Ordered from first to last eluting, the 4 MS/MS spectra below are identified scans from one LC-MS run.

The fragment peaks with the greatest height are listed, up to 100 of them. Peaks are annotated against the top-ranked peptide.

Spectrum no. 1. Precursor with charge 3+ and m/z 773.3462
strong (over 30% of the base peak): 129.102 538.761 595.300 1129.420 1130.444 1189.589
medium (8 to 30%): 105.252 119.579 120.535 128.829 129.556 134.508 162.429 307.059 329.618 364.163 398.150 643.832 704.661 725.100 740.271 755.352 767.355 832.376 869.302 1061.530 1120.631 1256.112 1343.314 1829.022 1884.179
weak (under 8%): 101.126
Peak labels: 364.163 -> y3, 740.271 -> y6, 869.302 -> y7, 1129.420 -> y9, 1061.530 -> b9, 1189.589 -> b10, 595.300 -> b10²⁺, 643.832 -> b11²⁺, 129.102 -> y1-H2O, 767.355 -> parent-H2O³⁺
What it could be:
- IHERTHTGEKPYEC[Carbamidomethyl]SEC[Carbamidomethyl]GK (prob. 0.90)
Formula: C95H148N30O34S2 | Measured neutral mass: 2317.017 Da

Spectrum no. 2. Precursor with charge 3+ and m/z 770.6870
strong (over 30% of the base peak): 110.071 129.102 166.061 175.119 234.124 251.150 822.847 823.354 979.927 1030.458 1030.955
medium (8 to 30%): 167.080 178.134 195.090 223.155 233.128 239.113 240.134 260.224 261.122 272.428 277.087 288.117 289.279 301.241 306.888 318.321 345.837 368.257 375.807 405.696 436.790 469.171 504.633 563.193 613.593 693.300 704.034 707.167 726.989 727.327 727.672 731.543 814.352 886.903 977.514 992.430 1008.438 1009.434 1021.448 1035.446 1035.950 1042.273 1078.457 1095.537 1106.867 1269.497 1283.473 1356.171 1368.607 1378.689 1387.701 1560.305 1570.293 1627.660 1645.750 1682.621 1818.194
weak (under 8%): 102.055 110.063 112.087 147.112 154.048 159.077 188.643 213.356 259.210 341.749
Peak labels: 175.119 -> y1, 822.847 -> y13²⁺, 886.903 -> y14²⁺, 979.927 -> y16²⁺, 1030.458 -> y17²⁺, 251.150 -> b2, 992.430 -> y8-NH3, 1627.660 -> y13-NH3, 814.352 -> y13-NH3²⁺, 1021.448 -> y17-H2O²⁺, 223.155 -> a2, 288.117 -> internal TGE, 102.055 -> imm(E), 110.071 -> imm(H), 112.087 -> imm(R-NH3), 823.354 -> y13²⁺ M+1, 1030.955 -> y17²⁺ M+1
What it could be:
- IHTGEKPYQC[Carbamidomethyl]SEC[Carbamidomethyl]GNAFRR (prob. 0.90)
Formula: C96H148N32O31S2 | Measured neutral mass: 2309.039 Da

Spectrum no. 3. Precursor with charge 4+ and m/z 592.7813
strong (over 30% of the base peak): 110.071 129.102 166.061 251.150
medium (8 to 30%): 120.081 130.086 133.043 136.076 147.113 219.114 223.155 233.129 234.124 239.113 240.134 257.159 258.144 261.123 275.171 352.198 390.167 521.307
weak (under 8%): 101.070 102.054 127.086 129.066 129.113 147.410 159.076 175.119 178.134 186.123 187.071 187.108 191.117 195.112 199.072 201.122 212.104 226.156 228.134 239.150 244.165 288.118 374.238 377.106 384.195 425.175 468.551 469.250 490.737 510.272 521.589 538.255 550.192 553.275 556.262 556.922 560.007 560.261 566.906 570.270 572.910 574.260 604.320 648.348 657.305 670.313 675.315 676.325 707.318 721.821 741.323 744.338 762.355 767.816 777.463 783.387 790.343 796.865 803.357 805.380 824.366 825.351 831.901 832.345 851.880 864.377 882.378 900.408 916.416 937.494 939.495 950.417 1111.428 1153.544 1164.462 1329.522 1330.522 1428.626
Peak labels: 147.113 -> y1, 275.171 -> y2, 374.238 -> y3, 521.307 -> y4, 777.463 -> y7, 937.494 -> y8, 469.250 -> y8²⁺, 657.305 -> y11²⁺, 721.821 -> y12²⁺, 803.357 -> y13²⁺, 851.880 -> y14²⁺, 251.150 -> b2, 352.198 -> b3, 538.255 -> b5, 129.102 -> y1-H2O, 130.086 -> y1-NH3, 257.159 -> y2-H2O, 258.144 -> y2-NH3, 648.348 -> b6-H2O, 707.318 -> b12-H2O²⁺, 223.155 -> a2, 288.118 -> internal TGE, 390.167 -> internal PYE, 425.175 -> internal HTGE, 101.070 -> imm(Q), 102.054 -> imm(E), 110.071 -> imm(H), 120.081 -> imm(F), 133.043 -> imm(C(cam)), 136.076 -> imm(Y)
What it could be:
- IHTGEKPYEC[Carbamidomethyl]SEC[Carbamidomethyl]GKAFVQK (prob. 0.99)
Formula: C102H158N28O33S2 | Measured neutral mass: 2367.096 Da

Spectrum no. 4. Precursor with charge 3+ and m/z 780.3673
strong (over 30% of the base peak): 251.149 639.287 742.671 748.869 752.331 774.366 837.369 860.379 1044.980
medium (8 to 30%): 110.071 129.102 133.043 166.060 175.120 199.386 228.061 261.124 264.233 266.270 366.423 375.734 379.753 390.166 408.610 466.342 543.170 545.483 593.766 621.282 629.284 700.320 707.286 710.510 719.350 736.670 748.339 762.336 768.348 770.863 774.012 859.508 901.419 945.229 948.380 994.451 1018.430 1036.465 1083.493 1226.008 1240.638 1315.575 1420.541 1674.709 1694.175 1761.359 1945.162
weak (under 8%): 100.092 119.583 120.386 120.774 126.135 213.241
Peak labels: 175.120 -> y1, 1083.493 -> y9, 837.369 -> y14²⁺, 994.451 -> y17²⁺, 1044.980 -> y18²⁺, 742.671 -> y19³⁺, 251.149 -> b2, 901.419 -> b16²⁺, 261.124 -> y4-NH3²⁺, 1036.465 -> y18-NH3²⁺, 774.366 -> parent-H2O³⁺, 110.071 -> imm(H), 133.043 -> imm(C(cam))
What it could be:
- IHTGEKPYVC[Carbamidomethyl]AEC[Carbamidomethyl]GKAFTDR (prob. 0.90)
Formula: C100H155N29O32S2 | Measured neutral mass: 2338.080 Da

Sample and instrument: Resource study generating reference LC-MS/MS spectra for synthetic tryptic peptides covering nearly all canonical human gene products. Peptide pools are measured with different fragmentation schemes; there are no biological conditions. The sample: run type: standard. Fragmentation: HCD. These are synthetic peptides, not a digest.